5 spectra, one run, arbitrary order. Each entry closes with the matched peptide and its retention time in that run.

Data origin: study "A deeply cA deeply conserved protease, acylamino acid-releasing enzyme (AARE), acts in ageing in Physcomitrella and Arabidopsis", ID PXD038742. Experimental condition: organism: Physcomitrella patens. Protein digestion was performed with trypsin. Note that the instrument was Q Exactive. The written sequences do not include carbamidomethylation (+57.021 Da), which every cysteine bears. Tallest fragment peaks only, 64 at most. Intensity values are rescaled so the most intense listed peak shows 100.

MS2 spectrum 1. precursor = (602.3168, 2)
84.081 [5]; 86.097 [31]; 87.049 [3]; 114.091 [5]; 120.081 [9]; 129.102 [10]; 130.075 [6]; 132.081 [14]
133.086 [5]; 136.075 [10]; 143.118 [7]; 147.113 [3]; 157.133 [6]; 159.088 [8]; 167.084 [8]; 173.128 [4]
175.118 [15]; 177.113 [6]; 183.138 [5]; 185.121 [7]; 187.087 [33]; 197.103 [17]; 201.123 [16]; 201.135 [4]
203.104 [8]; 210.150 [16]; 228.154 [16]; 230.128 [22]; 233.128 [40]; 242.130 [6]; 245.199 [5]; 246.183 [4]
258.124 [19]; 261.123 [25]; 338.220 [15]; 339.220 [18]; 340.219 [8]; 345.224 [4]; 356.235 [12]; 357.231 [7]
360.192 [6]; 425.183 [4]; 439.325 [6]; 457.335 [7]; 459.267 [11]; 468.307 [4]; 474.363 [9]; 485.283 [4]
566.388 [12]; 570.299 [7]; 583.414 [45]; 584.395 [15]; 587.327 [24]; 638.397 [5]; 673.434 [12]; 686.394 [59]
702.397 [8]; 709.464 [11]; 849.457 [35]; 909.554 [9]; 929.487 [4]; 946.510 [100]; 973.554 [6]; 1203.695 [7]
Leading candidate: AWPYVQNGLR
Est. probability: 99%
Fragment matches:
84.081 [5] unknown; 86.097 [31] immonium L/I; 87.049 [3] unknown; 114.091 [5] unknown; 120.081 [9] unknown; 129.102 [10] unknown; 130.075 [6] unknown; 132.081 [14] unknown
133.086 [5] unknown; 136.075 [10] immonium Y; 143.118 [7] unknown; 147.113 [3] unknown; 157.133 [6] unknown; 159.088 [8] unknown; 167.084 [8] unknown; 173.128 [4] unknown
175.118 [15] y1; 177.113 [6] unknown; 183.138 [5] unknown; 185.121 [7] unknown; 187.087 [33] unknown; 197.103 [17] unknown; 201.123 [16] unknown; 201.135 [4] unknown
203.104 [8] unknown; 210.150 [16] unknown; 228.154 [16] unknown; 230.128 [22] a2; 233.128 [40] unknown; 242.130 [6] unknown; 245.199 [5] unknown; 246.183 [4] unknown
258.124 [19] b2; 261.123 [25] unknown; 338.220 [15] unknown; 339.220 [18] unknown; 340.219 [8] unknown; 345.224 [4] y3; 356.235 [12] unknown; 357.231 [7] unknown
360.192 [6] PYV internal; 425.183 [4] unknown; 439.325 [6] unknown; 457.335 [7] unknown; 459.267 [11] y4; 468.307 [4] unknown; 474.363 [9] unknown; 485.283 [4] unknown
566.388 [12] unknown; 570.299 [7] y5-NH3; 583.414 [45] unknown; 584.395 [15] unknown; 587.327 [24] y5; 638.397 [5] unknown; 673.434 [12] unknown; 686.394 [59] y6
702.397 [8] unknown; 709.464 [11] unknown; 849.457 [35] y7; 909.554 [9] unknown; 929.487 [4] y8-NH3; 946.510 [100] y8; 973.554 [6] unknown; 1203.695 [7] unknown
RT: 37.4 min

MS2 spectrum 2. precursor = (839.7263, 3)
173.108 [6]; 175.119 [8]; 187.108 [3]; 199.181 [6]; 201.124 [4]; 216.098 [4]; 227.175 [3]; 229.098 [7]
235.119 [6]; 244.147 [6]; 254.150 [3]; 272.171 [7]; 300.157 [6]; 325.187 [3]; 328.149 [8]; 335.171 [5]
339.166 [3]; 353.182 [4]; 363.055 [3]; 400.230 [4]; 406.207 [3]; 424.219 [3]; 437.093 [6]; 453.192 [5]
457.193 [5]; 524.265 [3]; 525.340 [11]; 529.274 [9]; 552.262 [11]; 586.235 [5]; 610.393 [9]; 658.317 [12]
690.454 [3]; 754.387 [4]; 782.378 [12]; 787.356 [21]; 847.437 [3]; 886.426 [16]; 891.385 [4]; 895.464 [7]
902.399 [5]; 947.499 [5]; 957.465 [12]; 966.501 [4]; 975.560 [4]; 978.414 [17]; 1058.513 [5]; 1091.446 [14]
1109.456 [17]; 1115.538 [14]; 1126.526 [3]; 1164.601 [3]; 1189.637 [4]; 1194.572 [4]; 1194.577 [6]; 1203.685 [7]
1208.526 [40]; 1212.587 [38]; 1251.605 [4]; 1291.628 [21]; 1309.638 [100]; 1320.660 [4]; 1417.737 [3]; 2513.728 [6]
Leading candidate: [Acetyl]-ADVEEAPHSMVPPGTAVEEEQPR
Est. probability: 99%
Fragment matches:
173.108 [6] unknown; 175.119 [8] y1; 187.108 [3] unknown; 199.181 [6] unknown; 201.124 [4] unknown; 216.098 [4] unknown; 227.175 [3] unknown; 229.098 [7] unknown
235.119 [6] PH internal; 244.147 [6] unknown; 254.150 [3] unknown; 272.171 [7] y2; 300.157 [6] a3; 325.187 [3] unknown; 328.149 [8] b3; 335.171 [5] unknown
339.166 [3] unknown; 353.182 [4] PPGT internal; 363.055 [3] unknown; 400.230 [4] y3; 406.207 [3] unknown; 424.219 [3] PPGTA internal; 437.093 [6] unknown; 453.192 [5] PHSM internal
457.193 [5] b4; 524.265 [3] unknown; 525.340 [11] unknown; 529.274 [9] y4; 552.262 [11] PHSMV internal; 586.235 [5] b5; 610.393 [9] unknown; 658.317 [12] y5
690.454 [3] unknown; 754.387 [4] unknown; 782.378 [12] unknown; 787.356 [21] y6; 847.437 [3] unknown; 886.426 [16] y7; 891.385 [4] b8; 895.464 [7] unknown
902.399 [5] unknown; 947.499 [5] unknown; 957.465 [12] y8; 966.501 [4] unknown; 975.560 [4] unknown; 978.414 [17] b9; 1058.513 [5] y9; 1091.446 [14] b10-H2O
1109.456 [17] b10; 1115.538 [14] y10; 1126.526 [3] unknown; 1164.601 [3] unknown; 1189.637 [4] unknown; 1194.572 [4] unknown; 1194.577 [6] y11-H2O; 1203.685 [7] unknown
1208.526 [40] b11; 1212.587 [38] y11; 1251.605 [4] unknown; 1291.628 [21] y12-H2O; 1309.638 [100] y12; 1320.660 [4] unknown; 1417.737 [3] unknown; 2513.728 [6] unknown
RT: 37.0 min

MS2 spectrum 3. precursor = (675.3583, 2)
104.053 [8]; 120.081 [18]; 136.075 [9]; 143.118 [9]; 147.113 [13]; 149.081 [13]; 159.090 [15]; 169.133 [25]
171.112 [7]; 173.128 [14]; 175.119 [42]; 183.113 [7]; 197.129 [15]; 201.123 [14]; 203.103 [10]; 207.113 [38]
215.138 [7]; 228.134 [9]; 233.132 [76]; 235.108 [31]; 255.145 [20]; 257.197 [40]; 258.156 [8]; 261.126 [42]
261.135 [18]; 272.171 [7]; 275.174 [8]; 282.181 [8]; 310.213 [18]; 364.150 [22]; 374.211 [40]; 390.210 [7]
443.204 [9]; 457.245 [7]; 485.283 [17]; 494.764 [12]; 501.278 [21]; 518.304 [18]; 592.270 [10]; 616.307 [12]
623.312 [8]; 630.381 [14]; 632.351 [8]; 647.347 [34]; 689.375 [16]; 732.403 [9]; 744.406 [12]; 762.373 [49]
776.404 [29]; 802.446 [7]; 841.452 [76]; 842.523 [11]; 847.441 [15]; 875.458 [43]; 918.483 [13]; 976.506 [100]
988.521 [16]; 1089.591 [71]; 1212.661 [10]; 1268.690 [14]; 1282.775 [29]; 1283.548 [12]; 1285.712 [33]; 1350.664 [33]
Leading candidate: M[Oxidation]LLTLDEKNTR
Est. probability: 99%
Fragment matches:
104.053 [8] immonium M; 120.081 [18] unknown; 136.075 [9] unknown; 143.118 [9] unknown; 147.113 [13] unknown; 149.081 [13] unknown; 159.090 [15] unknown; 169.133 [25] unknown
171.112 [7] unknown; 173.128 [14] unknown; 175.119 [42] y1; 183.113 [7] unknown; 197.129 [15] b2-CH4SO; 201.123 [14] unknown; 203.103 [10] unknown; 207.113 [38] unknown
215.138 [7] LT internal; 228.134 [9] unknown; 233.132 [76] a2; 235.108 [31] unknown; 255.145 [20] unknown; 257.197 [40] unknown; 258.156 [8] y2-H2O; 261.126 [42] b2
261.135 [18] unknown; 272.171 [7] unknown; 275.174 [8] unknown; 282.181 [8] unknown; 310.213 [18] b3-CH4SO; 364.150 [22] unknown; 374.211 [40] b3; 390.210 [7] y3
443.204 [9] unknown; 457.245 [7] b4-H2O; 485.283 [17] unknown; 494.764 [12] unknown; 501.278 [21] y4-NH3; 518.304 [18] y4; 592.270 [10] unknown; 616.307 [12] unknown
623.312 [8] unknown; 630.381 [14] unknown; 632.351 [8] unknown; 647.347 [34] y5; 689.375 [16] unknown; 732.403 [9] unknown; 744.406 [12] unknown; 762.373 [49] y6
776.404 [29] unknown; 802.446 [7] unknown; 841.452 [76] unknown; 842.523 [11] unknown; 847.441 [15] unknown; 875.458 [43] y7; 918.483 [13] unknown; 976.506 [100] y8
988.521 [16] unknown; 1089.591 [71] y9; 1212.661 [10] unknown; 1268.690 [14] unknown; 1282.775 [29] unknown; 1283.548 [12] unknown; 1285.712 [33] unknown; 1350.664 [33] unknown
RT: 31.8 min

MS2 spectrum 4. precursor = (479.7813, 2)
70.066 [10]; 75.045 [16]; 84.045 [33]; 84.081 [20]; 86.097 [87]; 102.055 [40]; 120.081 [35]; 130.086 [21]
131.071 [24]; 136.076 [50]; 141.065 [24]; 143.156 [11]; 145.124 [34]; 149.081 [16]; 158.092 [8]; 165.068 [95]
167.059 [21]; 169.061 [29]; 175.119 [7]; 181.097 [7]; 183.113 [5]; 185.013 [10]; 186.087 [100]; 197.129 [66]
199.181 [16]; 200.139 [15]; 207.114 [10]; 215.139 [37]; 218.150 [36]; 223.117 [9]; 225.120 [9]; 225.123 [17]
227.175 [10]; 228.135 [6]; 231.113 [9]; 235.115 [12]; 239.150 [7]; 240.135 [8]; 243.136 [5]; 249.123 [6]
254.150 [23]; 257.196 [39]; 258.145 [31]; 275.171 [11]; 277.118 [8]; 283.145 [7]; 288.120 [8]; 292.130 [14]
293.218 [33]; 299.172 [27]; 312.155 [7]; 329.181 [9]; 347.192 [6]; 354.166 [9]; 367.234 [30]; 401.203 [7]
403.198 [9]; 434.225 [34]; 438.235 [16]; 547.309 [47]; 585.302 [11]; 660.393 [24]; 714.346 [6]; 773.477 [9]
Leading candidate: ANLIISEAK
Est. probability: 99%
Fragment matches:
70.066 [10] unknown; 75.045 [16] unknown; 84.045 [33] immonium E-H2O; 84.081 [20] immonium K-NH3; 86.097 [87] immonium L/I; 102.055 [40] immonium E; 120.081 [35] unknown; 130.086 [21] y1-NH3
131.071 [24] unknown; 136.076 [50] unknown; 141.065 [24] unknown; 143.156 [11] unknown; 145.124 [34] unknown; 149.081 [16] unknown; 158.092 [8] a2; 165.068 [95] unknown
167.059 [21] unknown; 169.061 [29] b2-NH3; 175.119 [7] unknown; 181.097 [7] unknown; 183.113 [5] unknown; 185.013 [10] unknown; 186.087 [100] b2; 197.129 [66] unknown
199.181 [16] unknown; 200.139 [15] y2-H2O; 207.114 [10] unknown; 215.139 [37] unknown; 218.150 [36] y2; 223.117 [9] unknown; 225.120 [9] unknown; 225.123 [17] unknown
227.175 [10] unknown; 228.135 [6] unknown; 231.113 [9] unknown; 235.115 [12] unknown; 239.150 [7] unknown; 240.135 [8] unknown; 243.136 [5] unknown; 249.123 [6] unknown
254.150 [23] unknown; 257.196 [39] unknown; 258.145 [31] unknown; 275.171 [11] unknown; 277.118 [8] unknown; 283.145 [7] unknown; 288.120 [8] SEA internal; 292.130 [14] unknown
293.218 [33] unknown; 299.172 [27] b3; 312.155 [7] unknown; 329.181 [9] y3-H2O; 347.192 [6] y3; 354.166 [9] unknown; 367.234 [30] unknown; 401.203 [7] ISEA internal
403.198 [9] unknown; 434.225 [34] y4; 438.235 [16] unknown; 547.309 [47] y5; 585.302 [11] unknown; 660.393 [24] y6; 714.346 [6] unknown; 773.477 [9] y7
RT: 32.1 min

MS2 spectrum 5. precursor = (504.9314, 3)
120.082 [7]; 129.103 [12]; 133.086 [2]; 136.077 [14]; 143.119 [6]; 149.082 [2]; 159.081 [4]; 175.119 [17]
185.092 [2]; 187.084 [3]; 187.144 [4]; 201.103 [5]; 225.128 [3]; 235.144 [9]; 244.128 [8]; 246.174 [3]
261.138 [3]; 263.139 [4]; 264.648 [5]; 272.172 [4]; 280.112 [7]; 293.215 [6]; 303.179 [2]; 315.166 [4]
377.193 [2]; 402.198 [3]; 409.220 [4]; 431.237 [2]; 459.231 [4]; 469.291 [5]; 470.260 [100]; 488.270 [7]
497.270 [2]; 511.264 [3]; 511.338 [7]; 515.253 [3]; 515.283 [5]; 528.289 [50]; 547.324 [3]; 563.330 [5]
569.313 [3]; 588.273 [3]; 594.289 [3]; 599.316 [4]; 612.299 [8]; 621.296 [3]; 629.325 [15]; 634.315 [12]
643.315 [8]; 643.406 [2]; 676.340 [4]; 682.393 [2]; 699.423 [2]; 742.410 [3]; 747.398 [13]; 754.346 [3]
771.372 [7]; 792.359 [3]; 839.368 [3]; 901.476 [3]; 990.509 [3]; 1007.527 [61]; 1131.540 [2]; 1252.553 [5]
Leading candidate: KADSINIQDPQQR
Est. probability: 99%
Fragment matches:
120.082 [7] unknown; 129.103 [12] unknown; 133.086 [2] unknown; 136.077 [14] unknown; 143.119 [6] unknown; 149.082 [2] b3-H2O²⁺; 159.081 [4] unknown; 175.119 [17] y1
185.092 [2] unknown; 187.084 [3] unknown; 187.144 [4] unknown; 201.103 [5] unknown; 225.128 [3] unknown; 235.144 [9] unknown; 244.128 [8] unknown; 246.174 [3] unknown
261.138 [3] unknown; 263.139 [4] unknown; 264.648 [5] y4²⁺; 272.172 [4] unknown; 280.112 [7] unknown; 293.215 [6] unknown; 303.179 [2] y2; 315.166 [4] b3
377.193 [2] unknown; 402.198 [3] b4; 409.220 [4] unknown; 431.237 [2] y3; 459.231 [4] unknown; 469.291 [5] unknown; 470.260 [100] unknown; 488.270 [7] unknown
497.270 [2] b5-H2O; 511.264 [3] y4-NH3; 511.338 [7] unknown; 515.253 [3] unknown; 515.283 [5] b5; 528.289 [50] y4; 547.324 [3] unknown; 563.330 [5] unknown
569.313 [3] unknown; 588.273 [3] unknown; 594.289 [3] unknown; 599.316 [4] unknown; 612.299 [8] b6-NH3; 621.296 [3] unknown; 629.325 [15] b6; 634.315 [12] unknown
643.315 [8] y5; 643.406 [2] unknown; 676.340 [4] unknown; 682.393 [2] unknown; 699.423 [2] unknown; 742.410 [3] b7; 747.398 [13] unknown; 754.346 [3] y6-NH3
771.372 [7] y6; 792.359 [3] unknown; 839.368 [3] unknown; 901.476 [3] unknown; 990.509 [3] unknown; 1007.527 [61] unknown; 1131.540 [2] unknown; 1252.553 [5] unknown
RT: 29.3 min